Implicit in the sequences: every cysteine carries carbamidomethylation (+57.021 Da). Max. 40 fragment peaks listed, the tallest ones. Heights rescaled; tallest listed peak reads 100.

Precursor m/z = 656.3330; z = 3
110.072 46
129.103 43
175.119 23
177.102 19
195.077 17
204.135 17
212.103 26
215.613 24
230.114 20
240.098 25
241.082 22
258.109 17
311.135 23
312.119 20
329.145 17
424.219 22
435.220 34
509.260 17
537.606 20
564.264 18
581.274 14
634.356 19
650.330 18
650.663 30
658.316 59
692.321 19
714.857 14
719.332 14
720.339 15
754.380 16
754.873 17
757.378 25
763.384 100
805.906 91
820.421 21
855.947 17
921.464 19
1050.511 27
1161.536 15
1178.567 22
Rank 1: QEALPLHQETKQESGSGK
Reliability: very high
Mods: none
Chemical formula: C82H135N25O31
Calculated mass: 1965.9756 Da
Error: +0.8 ppm
Bonds covered: 13 of 17
Protein match: Kinectin (KTN1, Q86UP2)
Protein positions: 191-208
Taxon: Homo sapiens
Observed mass: 1965.977 Da
Stretches of unproven order: Q1-E2, S14-S16, G17-K18
Annotation: 110.07: imm. H | 129.10: y1-H2O | 204.14: y2 | 230.11: a2 | 240.10: b2-H2O | 241.08: b2-NH3 | 258.11: b2 | 311.14: b3-H2O | 312.12: b3-NH3 | 329.15: b3 | 424.22: b4-H2O | 435.22: y5 | 564.26: y6 | 581.27: y11-NH3(2+) | 634.36: b6-H2O | 650.33: p-H2O(3+) | 650.66: p-NH3(3+) | 658.32: y12(2+) | 692.32: y7 | 714.86: y13(2+) | 754.38: y14-H2O(2+) | 754.87: y14-NH3(2+) | 763.38: y14(2+) | 820.42: y8 | 921.46: y9 | 1050.51: y10 | 1161.54: y11-NH3 | 1178.57: y11

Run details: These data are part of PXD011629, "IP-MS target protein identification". Conditions of this sample: material: SDS-PAGE gel band of immunoprecipitate; treatment: immunoprecipitation with monoclonal antibody; extract: antibody pull-down, in-gel digest. The peptides result from digestion with trypsin. Precursor fragmentation: HCD.